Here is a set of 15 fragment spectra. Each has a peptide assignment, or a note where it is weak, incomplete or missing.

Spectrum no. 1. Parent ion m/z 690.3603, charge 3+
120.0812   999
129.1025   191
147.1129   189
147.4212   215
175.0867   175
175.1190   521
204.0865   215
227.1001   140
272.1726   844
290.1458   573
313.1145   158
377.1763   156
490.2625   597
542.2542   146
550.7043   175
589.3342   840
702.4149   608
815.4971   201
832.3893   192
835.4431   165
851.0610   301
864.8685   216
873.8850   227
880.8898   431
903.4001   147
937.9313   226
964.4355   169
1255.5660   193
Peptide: IAADAHSAASSGSQLLVLSDR
Chance of being right: 90%
Other candidates: none found
Modifications: none
Protein match: glutamate synthase (NADH) (LOC113502498, A0A7E5WIC2)
What each peak is: 589.3342 -> y(5) | 702.4149 -> y(6) | 490.2625 -> y(4) | 290.1458 -> y(2) | 175.1190 -> y(1) | 815.4971 -> y(7) | 377.1763 -> y(3)

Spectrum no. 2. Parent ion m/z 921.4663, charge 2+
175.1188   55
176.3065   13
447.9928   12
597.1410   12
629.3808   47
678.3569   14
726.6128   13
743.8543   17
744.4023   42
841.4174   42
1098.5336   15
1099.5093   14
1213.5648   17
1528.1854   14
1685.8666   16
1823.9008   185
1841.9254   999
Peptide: LIEGQHYAADDVAQRR
Chance of being right: 90%
Other candidates: none found
Modifications: none
What each peak is: 1841.9254 -> precursor | 175.1188 -> y(1) | 629.3808 -> y(5) | 841.4174 -> b(7) | 744.4023 -> y(6) | 743.8543 -> y(13)^2+ | 1213.5648 -> b(11) | 1098.5336 -> b(10) | 678.3569 -> b(6)

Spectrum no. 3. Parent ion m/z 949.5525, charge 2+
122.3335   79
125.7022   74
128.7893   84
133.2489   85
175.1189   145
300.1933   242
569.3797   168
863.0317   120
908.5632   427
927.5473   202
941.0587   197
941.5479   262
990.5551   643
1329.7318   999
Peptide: SIVIRPLEPQPATHLAR
Chance of being right: 90%
Other candidates: none found
Modifications: none
What each peak is: 1329.7318 -> y(12) | 990.5551 -> y(9) | 908.5632 -> b(8) | 300.1933 -> b(3) | 569.3797 -> b(5) | 175.1189 -> y(1)

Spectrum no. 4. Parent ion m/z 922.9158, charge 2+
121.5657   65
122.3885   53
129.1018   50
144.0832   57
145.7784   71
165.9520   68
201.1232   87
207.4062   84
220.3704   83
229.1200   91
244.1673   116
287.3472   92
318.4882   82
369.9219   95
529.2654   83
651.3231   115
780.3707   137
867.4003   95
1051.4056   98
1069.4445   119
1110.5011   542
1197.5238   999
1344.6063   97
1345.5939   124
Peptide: LDTGNFSWGSEC[Carbamidomethyl]STRK
Chance of being right: 90%
Other candidates: none found
Modifications: carbamidomethylation on C12
What each peak is: 1197.5238 -> y(10) | 1110.5011 -> y(9) | 780.3707 -> y(6) | 651.3231 -> y(5) | 1344.6063 -> y(11) | 867.4003 -> y(7) | 229.1200 -> b(2) | 201.1232 -> a(2) | 129.1018 -> y(1)-H2O

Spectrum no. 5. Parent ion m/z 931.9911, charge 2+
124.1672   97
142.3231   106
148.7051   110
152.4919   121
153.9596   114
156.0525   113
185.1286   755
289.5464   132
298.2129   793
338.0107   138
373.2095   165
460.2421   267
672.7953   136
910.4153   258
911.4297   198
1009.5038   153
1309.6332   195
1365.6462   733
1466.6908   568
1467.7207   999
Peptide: LALVTGGEIVSTFDSPEK
Chance of being right: 90%
Other candidates: none found
Modifications: none
Protein match: T-complex protein 1 subunit beta (LOC113508363, A0A7E5X1U5)
What each peak is: 298.2129 -> b(3) | 185.1286 -> b(2) | 1365.6462 -> y(13) | 1466.6908 -> y(14) | 460.2421 -> y(4) | 910.4153 -> y(8) | 373.2095 -> y(3)

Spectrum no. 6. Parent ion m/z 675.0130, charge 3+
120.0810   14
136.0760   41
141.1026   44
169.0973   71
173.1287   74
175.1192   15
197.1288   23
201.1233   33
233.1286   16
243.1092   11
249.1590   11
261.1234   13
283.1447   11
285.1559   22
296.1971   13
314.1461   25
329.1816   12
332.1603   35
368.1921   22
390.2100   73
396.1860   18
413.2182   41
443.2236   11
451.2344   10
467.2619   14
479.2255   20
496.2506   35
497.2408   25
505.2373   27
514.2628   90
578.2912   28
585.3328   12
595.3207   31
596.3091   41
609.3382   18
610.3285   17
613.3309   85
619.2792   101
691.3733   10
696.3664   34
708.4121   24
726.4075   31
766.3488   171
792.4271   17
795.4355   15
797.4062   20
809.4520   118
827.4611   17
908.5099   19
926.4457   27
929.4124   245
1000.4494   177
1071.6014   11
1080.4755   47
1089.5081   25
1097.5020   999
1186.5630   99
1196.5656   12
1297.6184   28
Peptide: TVQNAVITVPAYFNDSQR
Chance of being right: 99%
Other candidates: none found
Modifications: none
What each peak is: 1097.5020 -> y(9) | 929.4124 -> y(7) | 1000.4494 -> y(8) | 766.3488 -> y(6) | 809.4520 -> b(8)-H2O | 619.2792 -> y(5) | 514.2628 -> b(5) | 613.3309 -> b(6) | 173.1287 -> a(2) | 390.2100 -> y(3) | 169.0973 -> int. PA | 1080.4755 -> y(9)-NH3 | 141.1026 -> int. PA-CO | 596.3091 -> b(6)-NH3 | 136.0760 -> immonium Y | 332.1603 -> int. PAY | 496.2506 -> b(5)-H2O | 201.1233 -> b(2) | 595.3207 -> b(6)-H2O | 1297.6184 -> y(11) | 505.2373 -> y(4) | 497.2408 -> b(5)-NH3 | 314.1461 -> int. QNA | 197.1288 -> int. VP | 285.1559 -> int. NAV | 479.2255 -> int. PAYF | 827.4611 -> b(8) | 175.1192 -> y(1) | 120.0810 -> immonium F | 1196.5656 -> y(10) | 585.3328 -> a(6) | 329.1816 -> b(3) | 443.2236 -> b(4) | 243.1092 -> int. QN

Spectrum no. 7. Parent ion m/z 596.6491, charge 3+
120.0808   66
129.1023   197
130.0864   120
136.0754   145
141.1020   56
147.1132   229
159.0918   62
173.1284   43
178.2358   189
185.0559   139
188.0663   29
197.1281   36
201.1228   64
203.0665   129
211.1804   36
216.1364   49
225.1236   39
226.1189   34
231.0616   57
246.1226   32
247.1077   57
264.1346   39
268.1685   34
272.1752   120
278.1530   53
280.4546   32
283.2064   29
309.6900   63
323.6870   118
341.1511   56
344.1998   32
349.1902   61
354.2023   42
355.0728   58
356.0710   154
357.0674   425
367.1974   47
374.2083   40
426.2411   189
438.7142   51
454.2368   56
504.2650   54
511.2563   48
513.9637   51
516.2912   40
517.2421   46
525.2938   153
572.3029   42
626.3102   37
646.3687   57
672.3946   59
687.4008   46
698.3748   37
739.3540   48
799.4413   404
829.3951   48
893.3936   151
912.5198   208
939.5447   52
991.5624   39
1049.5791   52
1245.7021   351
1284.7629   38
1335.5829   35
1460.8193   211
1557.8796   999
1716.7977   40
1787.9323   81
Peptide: DDPSKPVHLTAFIGYK
Chance of being right: 99%
Other candidates: none found
Modifications: none
Protein match: 60S ribosomal protein L3 (LOC113506956, A0A7E5WYP5)
What each peak is: 1557.8796 -> y(14) | 799.4413 -> y(7) | 1245.7021 -> y(11) | 147.1132 -> y(1) | 1460.8193 -> y(13) | 912.5198 -> y(8) | 129.1023 -> y(1)-H2O | 525.2938 -> y(9)^2+ | 136.0754 -> immonium Y | 203.0665 -> a(2) | 130.0864 -> y(1)-NH3 | 1787.9323 -> precursor | 120.0808 -> immonium F | 349.1902 -> y(3)-H2O | 231.0616 -> b(2) | 646.3687 -> int. PSKPVH | 1049.5791 -> y(9) | 438.7142 -> b(8)^2+ | 216.1364 -> int. SK | 367.1974 -> y(3) | 687.4008 -> y(12)^2+ | 516.2912 -> y(9)-H2O^2+ | 197.1281 -> int. PV

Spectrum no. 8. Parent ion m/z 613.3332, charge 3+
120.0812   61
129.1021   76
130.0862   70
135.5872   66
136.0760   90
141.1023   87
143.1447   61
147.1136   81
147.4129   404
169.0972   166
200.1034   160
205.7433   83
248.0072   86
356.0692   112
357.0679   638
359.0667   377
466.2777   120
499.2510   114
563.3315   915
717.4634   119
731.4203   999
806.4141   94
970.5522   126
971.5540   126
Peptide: AQLDALQQPAAPAPPPPR
Chance of being right: 90%
Other candidates: none found
Modifications: none
Protein match: Myocardin-related transcription factor B isoform X1 (LOC113501128, A0A7E5WBB5)
What each peak is: 731.4203 -> y(7) | 563.3315 -> y(5) | 169.0972 -> int. PA | 200.1034 -> b(2) | 971.5540 -> y(10) 13C | 970.5522 -> y(10) | 466.2777 -> y(4) | 499.2510 -> b(5) | 141.1023 -> int. PA-CO

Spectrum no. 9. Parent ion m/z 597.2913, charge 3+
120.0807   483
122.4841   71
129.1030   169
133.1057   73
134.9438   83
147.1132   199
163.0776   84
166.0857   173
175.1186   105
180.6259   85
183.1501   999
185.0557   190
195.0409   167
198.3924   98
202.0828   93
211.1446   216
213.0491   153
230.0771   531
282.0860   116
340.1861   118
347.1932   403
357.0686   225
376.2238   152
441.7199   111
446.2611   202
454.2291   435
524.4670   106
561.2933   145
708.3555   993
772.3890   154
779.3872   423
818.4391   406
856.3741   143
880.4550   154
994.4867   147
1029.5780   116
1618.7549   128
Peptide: DNPLENLNTAFDVAEK
Chance of being right: 99%
Other candidates: none found
Modifications: none
What each peak is: 183.1501 -> int. PL-CO | 708.3555 -> y(6) | 230.0771 -> b(2) | 120.0807 -> immonium F | 454.2291 -> int. NPLE | 779.3872 -> y(7) | 347.1932 -> y(3) | 211.1446 -> int. PL | 446.2611 -> y(4) | 147.1132 -> y(1) | 129.1030 -> y(1)-H2O | 772.3890 -> y(14)-NH3^2+ | 880.4550 -> y(8) | 213.0491 -> b(2)-NH3 | 994.4867 -> y(9) | 561.2933 -> y(5) | 340.1861 -> int. PLE | 202.0828 -> a(2)

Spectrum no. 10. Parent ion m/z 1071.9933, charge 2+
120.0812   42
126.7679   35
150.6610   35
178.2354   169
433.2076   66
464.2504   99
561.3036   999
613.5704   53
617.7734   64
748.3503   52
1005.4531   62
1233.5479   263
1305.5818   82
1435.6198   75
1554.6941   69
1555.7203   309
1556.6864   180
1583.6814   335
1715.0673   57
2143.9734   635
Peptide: NRPYTDEELDAMFPPGYK
Chance of being right: 60%
Other candidates: none found
What each peak is: 561.3036 -> y(5) | 1233.5479 -> b(10) | 464.2504 -> y(4) | 1435.6198 -> b(12) | 120.0812 -> immonium F

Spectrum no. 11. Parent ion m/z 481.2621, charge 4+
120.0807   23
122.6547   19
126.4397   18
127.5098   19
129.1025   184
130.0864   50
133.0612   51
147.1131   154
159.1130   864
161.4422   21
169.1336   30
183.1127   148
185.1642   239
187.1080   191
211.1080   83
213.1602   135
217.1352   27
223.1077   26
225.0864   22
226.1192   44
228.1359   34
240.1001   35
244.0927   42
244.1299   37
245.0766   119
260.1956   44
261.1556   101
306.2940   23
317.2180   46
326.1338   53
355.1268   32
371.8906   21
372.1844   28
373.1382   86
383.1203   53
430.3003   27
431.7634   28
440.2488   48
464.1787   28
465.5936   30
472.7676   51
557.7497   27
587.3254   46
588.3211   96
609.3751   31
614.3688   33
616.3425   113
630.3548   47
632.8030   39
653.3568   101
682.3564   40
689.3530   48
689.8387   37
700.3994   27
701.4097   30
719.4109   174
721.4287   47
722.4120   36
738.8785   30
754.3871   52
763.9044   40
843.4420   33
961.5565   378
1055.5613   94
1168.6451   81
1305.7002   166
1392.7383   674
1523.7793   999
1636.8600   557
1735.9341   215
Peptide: SVVLMSHLGRPDGQANLK
Chance of being right: 99%
Other candidates: none found
Modifications: none
What each peak is: 1523.7793 -> y(14) | 159.1130 -> a(2) | 1392.7383 -> y(13) | 1636.8600 -> y(15) | 185.1642 -> int. VL-CO | 1735.9341 -> y(16) | 187.1080 -> b(2) | 129.1025 -> y(1)-H2O | 1305.7002 -> y(12) | 147.1131 -> y(1) | 213.1602 -> int. VL | 653.3568 -> y(12)^2+ | 1055.5613 -> y(10) | 1168.6451 -> y(11) | 754.3871 -> b(7) | 130.0864 -> y(1)-NH3 | 630.3548 -> y(6) | 260.1956 -> y(2) | 228.1359 -> int. NL

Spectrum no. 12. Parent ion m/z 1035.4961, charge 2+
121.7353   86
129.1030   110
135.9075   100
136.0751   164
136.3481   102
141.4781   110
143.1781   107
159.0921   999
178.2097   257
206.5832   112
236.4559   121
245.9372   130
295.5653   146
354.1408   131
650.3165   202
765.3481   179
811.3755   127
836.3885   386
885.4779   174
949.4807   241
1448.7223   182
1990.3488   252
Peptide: YSWGQGIDTILADEM[Oxidation]GLGK
Chance of being right: 90%
Other candidates: none found
Modifications: oxidation on M15
What each peak is: 159.0921 -> immonium W | 836.3885 -> y(8) | 949.4807 -> y(9) | 650.3165 -> y(6) | 1448.7223 -> y(14) | 765.3481 -> y(7) | 136.0751 -> immonium Y | 129.1030 -> y(1)-H2O

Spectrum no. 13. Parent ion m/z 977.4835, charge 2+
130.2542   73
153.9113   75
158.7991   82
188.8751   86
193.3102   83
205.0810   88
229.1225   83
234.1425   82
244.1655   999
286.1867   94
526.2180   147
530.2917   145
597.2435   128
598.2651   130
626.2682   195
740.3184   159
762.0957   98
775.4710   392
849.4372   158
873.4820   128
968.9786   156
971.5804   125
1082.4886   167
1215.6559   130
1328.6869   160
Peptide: GTLC[Carbamidomethyl]GHNGWVTQIATNPK
Chance of being right: 90%
Other candidates: none found
Modifications: carbamidomethylation on C4
Protein match: Small ribosomal subunit protein RACK1 (LOC118272196, A0A2H1WAA4)
What each peak is: 244.1655 -> y(2) | 626.2682 -> b(6) | 1082.4886 -> b(10) | 1328.6869 -> y(12) | 740.3184 -> b(7) | 968.9786 -> precursor-NH3^2+ | 530.2917 -> y(5)

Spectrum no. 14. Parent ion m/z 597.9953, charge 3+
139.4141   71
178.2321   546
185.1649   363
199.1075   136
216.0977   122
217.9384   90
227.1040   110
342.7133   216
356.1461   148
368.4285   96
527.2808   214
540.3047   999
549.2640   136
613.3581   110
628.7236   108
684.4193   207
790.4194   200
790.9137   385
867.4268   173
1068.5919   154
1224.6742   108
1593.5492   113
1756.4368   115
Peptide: VIPEEGVAAQNPQGVRK
Chance of being right: 90%
Other candidates: none found
Modifications: none
Protein match: 2-oxoglutarate dehydrogenase, mitochondrial (LOC113495459, A0A7E5VP95)
What each peak is: 185.1649 -> a(2) | 342.7133 -> y(6)^2+ | 527.2808 -> y(15)^3+ | 684.4193 -> y(6) | 790.4194 -> y(15)^2+ | 1068.5919 -> y(10) | 356.1461 -> int. PEE | 1224.6742 -> y(12)

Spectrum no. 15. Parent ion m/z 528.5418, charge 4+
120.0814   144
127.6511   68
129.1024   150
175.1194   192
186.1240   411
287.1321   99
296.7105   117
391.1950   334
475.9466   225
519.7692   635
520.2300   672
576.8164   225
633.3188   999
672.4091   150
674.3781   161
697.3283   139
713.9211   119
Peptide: NVKGPVRDGDILTLLESER
Chance of being right: 90%
Other candidates: none found
Modifications: none
What each peak is: 633.3188 -> y(5) | 520.2300 -> y(4) | 519.7692 -> b(10)^2+ | 186.1240 -> a(2) | 391.1950 -> y(3) | 175.1194 -> y(1) | 674.3781 -> b(13)-H2O^2+ | 287.1321 -> y(2)-NH3

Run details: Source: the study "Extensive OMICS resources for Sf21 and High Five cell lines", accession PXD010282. The study's record names Spodoptera frugiperda and Trichoplusia ni. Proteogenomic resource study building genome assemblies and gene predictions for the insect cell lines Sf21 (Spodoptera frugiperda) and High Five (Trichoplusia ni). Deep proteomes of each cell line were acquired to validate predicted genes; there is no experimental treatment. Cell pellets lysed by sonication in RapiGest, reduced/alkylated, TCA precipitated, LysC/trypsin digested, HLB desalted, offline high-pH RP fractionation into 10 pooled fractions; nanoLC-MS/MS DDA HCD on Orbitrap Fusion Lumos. The digesting enzyme was trypsin. These are deconvoluted peaks, so an ion of higher charge, the precursor included, can appear at its 1+ m/z.